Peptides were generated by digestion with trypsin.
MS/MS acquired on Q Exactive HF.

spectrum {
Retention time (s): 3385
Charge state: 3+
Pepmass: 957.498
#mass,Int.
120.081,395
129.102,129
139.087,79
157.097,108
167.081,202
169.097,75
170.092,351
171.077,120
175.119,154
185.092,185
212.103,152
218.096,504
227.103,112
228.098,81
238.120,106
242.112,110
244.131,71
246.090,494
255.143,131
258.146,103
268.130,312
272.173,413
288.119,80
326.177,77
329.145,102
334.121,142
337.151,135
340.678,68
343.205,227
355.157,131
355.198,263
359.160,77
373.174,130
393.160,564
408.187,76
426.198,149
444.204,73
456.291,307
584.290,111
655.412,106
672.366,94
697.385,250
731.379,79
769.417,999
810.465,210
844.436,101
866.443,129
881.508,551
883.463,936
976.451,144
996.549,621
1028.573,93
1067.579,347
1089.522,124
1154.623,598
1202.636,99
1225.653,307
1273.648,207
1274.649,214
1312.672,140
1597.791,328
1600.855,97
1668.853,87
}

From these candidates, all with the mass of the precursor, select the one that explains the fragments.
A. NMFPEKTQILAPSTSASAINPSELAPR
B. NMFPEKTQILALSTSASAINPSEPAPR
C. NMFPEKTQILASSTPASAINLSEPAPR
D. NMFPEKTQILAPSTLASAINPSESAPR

NMFPEKTQILAPSTSASAINPSELAPR, candidate A. Matching the b and y ions to the spectrum gives 20 for A, 11 for B, 17 for C and 12 for D.

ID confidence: confident, 99%
Peak identities: 120.08 [imm(F)], 157.10 [internal PS-CO], 167.08 [internal PS-H2O], 169.10 [internal AP], 175.12 [y1], 185.09 [internal PS], 212.10 [internal NP], 218.10 [a2], 227.10 [internal PE], 246.09 [b2], 255.14 [y2-NH3], 258.15 [internal EK], 272.17 [y2], 326.18 [y3-NH3], 343.21 [y3], 355.20 [internal PEK], 393.16 [b3], 444.20 [internal PSTSA], 456.29 [y4], 672.37 [y6], 697.39 [internal PEKTQI], 769.42 [y7], 866.44 [y8-NH3], 883.46 [y8], 976.45 [b8], 996.55 [y9], 1067.58 [y10], 1089.52 [b9], 1154.62 [y11], 1202.64 [b10], 1225.65 [y12], 1273.65 [b11], 1274.65 [b11 isotope], 1312.67 [y13], 1597.79 [y16], 1668.85 [y17]